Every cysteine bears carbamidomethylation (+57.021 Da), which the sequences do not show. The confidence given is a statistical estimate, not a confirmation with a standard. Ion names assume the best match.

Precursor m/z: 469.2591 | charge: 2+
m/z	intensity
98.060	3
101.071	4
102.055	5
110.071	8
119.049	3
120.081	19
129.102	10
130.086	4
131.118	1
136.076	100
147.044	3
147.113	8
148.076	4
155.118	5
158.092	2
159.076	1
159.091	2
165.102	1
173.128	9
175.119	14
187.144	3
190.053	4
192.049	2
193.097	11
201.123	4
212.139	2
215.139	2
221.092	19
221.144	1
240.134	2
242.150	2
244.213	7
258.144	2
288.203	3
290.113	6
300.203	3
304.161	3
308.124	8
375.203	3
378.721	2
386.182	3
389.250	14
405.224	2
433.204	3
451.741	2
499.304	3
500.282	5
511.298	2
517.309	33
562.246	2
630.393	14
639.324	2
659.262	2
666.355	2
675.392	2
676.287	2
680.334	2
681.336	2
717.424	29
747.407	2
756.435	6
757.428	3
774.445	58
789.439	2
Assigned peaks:
| m/z | ion |
|---|---|
| 175.119 | y1 +R |
| 288.203 | y2 +I |
| 389.250 | y3 +T |
| 517.309 | y4 +Q |
| 630.393 | y5 +I |
| 717.424 | y6 +S |
| 774.445 | y7 +G |
| 221.092 | b2 +YG |
| 308.124 | b3 +S |
| 158.092 | y1-NH3 |
| 500.282 | y4-NH3 |
| 756.435 | y7-H2O |
| 378.721 | y7-H2O²⁺ |
| 290.113 | b3-H2O |
| 193.097 | a2 |
| 173.128 | internal-SI-CO |
| 187.144 | internal-TI-CO |
| 201.123 | internal-SI |
| 215.139 | internal-TI |
| 240.134 | internal-GSI-H2O |
| 242.150 | internal-IQ |
| 258.144 | internal-GSI |
| 101.071 | imm. Q |
| 136.076 | imm. Y |
Peptide call: YGSIQTIR
Probability correct: 0.99
Elemental formula: C41H68N12O13
Bonds covered: 7 of 7
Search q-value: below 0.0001
From protein: Autophagy protein 5 (EHI_022880, C4LUK1)
Position in protein: 137-144
Organism: Entamoeba histolytica

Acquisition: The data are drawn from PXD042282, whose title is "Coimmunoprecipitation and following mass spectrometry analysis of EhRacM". Sample source (organism): Entamoeba histolytica HM-1:IMSS. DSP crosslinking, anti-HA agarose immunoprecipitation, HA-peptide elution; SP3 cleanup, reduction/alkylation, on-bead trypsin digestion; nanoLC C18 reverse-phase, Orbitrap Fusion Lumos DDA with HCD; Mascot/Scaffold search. Sample conditions: strain: HM-1:IMSS; material: trophozoites; genotype: HA-EhRacM overexpression; treatment: DSP crosslinking; medium: BIS medium; extract: anti-HA co-immunoprecipitation eluate. The digestion used trypsin. The spectra were recorded on Orbitrap Fusion Lumos.